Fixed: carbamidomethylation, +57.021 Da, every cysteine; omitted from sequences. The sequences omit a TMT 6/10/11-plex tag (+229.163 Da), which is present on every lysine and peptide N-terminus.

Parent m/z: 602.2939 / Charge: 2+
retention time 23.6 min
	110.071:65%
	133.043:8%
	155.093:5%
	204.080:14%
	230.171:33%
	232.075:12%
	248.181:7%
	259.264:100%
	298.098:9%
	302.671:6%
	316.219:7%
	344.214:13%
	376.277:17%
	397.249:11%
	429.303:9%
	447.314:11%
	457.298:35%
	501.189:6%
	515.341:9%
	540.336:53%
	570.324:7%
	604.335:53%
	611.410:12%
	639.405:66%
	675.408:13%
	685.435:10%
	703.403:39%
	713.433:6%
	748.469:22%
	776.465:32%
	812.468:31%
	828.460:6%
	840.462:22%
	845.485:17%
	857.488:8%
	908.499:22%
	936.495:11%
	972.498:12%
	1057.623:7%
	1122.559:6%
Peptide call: NLM(ox)VHCAN
How sure: 0.99
Modifications: oxidation on M3; Intensity explained: 60%; Protein: Alanine racemase 1 (alr1, P10725); Protein positions: 197-204; Residues whose order the peaks leave open: C6-N8
Annotation:
110.071 immonium H
133.043 immonium C(cam)
230.171 intact tag
316.219 a1
344.214 b1
429.303 a2
457.298 b2
501.189 y4
540.336 b3-CH4SO
604.335 b3
639.405 b4-CH4SO
675.408 a4
703.403 b4
776.465 b5-CH4SO
812.468 a5
840.462 b5
936.495 b6-CH4SO

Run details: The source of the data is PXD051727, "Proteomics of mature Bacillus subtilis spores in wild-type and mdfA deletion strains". The sample under study is from Bacillus subtilis PY79. Recorded for this sample: strain: PY79; material: mature spores; extract: high pH reversed-phase peptide fraction; fraction: 3. Proteins were subjected to digestion with trypsin. The mass spectrometer was Orbitrap Fusion.